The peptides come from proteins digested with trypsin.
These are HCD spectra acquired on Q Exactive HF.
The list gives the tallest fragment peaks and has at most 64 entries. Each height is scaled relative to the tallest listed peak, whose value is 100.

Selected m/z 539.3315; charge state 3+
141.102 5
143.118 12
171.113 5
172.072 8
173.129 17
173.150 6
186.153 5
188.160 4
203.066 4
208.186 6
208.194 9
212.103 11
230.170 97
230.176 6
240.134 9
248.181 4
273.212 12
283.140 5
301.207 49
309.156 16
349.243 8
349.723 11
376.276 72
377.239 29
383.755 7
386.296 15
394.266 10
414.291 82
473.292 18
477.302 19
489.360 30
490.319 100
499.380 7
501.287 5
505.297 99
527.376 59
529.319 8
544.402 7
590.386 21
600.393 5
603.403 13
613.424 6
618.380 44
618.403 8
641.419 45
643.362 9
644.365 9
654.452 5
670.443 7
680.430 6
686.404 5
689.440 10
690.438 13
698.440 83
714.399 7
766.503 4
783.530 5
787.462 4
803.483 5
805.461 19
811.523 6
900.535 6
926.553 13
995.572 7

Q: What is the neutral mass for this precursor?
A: First m/z − 1.00728, then × 3: 1614.973 Da.

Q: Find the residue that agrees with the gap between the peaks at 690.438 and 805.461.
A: Peak-to-peak difference 115.023; matches aspartate (D), residue mass 115.027.

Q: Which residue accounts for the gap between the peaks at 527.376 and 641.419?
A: That is a gap of 114.043, so it matches asparagine (N) (residue mass 114.043).

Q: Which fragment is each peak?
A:
- y1+, 376.276
- y2+, 490.319
- y3+, 603.403
- y4+, 690.438
- y5+, 805.461
- b1+, 301.207
- b2+, 414.291
- b3+, 527.376
- b4+, 641.419
- b5+, 698.440
- b6+, 811.523
- b7+, 926.553
- y2-NH3+, 473.292
- y6-H2O+, 900.535
- b5-H2O+, 680.430
- b8-H2O+, 995.572
- a1+, 273.212
- a2+, 386.296
- a3+, 499.380
- a4+, 613.424
- a5+, 670.443
- a6+, 783.530
- int. GI-CO, 143.118
- int. GI, 171.113
- int. NG, 172.072
- int. DS, 203.066
- whole tag, 230.170

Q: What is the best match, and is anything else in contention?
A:
1. (tmt)-AILNGIDSINK(tmt) | confident, 99%
Likely interfering peptide: (tmt)-FQIPPNAELK(tmt) (3+, m/z 538.99): y2+ 489.360, b2+ 505.297, b3+ 618.380, y3+ 618.403, y4+ 689.440, y5+ 803.483